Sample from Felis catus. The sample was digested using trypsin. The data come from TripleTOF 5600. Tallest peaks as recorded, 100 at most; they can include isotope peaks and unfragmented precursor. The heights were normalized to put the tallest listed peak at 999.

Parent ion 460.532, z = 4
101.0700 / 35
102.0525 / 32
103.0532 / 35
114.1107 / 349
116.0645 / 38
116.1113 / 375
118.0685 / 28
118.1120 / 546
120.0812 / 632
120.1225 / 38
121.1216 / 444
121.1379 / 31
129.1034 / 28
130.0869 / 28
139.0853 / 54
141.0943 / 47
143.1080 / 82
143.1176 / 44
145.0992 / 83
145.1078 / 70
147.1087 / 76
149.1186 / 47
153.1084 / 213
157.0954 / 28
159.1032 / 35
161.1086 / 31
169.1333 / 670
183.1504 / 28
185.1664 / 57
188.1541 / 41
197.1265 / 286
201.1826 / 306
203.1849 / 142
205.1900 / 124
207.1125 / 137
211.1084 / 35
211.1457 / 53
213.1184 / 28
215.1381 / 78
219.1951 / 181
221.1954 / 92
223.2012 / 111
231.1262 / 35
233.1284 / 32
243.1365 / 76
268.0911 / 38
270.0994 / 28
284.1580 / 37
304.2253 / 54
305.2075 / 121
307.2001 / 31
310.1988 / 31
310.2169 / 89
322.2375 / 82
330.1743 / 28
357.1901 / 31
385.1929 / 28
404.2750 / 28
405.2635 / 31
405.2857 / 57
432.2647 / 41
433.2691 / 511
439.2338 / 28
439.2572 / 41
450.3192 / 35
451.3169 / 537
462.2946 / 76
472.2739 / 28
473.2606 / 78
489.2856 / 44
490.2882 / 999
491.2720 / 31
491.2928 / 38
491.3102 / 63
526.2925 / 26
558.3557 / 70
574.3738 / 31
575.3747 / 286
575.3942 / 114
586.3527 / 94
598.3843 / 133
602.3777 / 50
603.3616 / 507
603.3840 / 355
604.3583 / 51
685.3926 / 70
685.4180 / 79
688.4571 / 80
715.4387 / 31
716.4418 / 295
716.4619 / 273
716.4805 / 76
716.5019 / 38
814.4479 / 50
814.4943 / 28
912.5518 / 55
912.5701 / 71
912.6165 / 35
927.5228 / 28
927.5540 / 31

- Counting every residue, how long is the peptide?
  Length: 11 residues.

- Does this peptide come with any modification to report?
  Reportable modification: yes; an iTRAQ 8-plex tag on the N-terminus and an iTRAQ 8-plex tag on K11.

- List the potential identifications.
  [iTRAQ8plex]-QGLLPVLESFK[iTRAQ8plex]
Match probability: 0.99

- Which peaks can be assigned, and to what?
  imm. Q	101.0700
reporter	114.1107
reporter	116.1113
reporter	118.1120
reporter	120.1225
reporter	121.1216
b(1)	433.2691
PVLE internal	439.2572
y(1)	451.3169
a(2)	462.2946
b(2)-18	472.2739
b(2)-17	473.2606
b(2)	490.2882
b(2) isotope	491.2928
a(3)	575.3747
b(3)-17	586.3527
y(2)	598.3843
b(3)	603.3840
y(3)	685.4180
b(4)	716.4619
y(4)	814.4479
b(6)	912.5701
y(5)	927.5540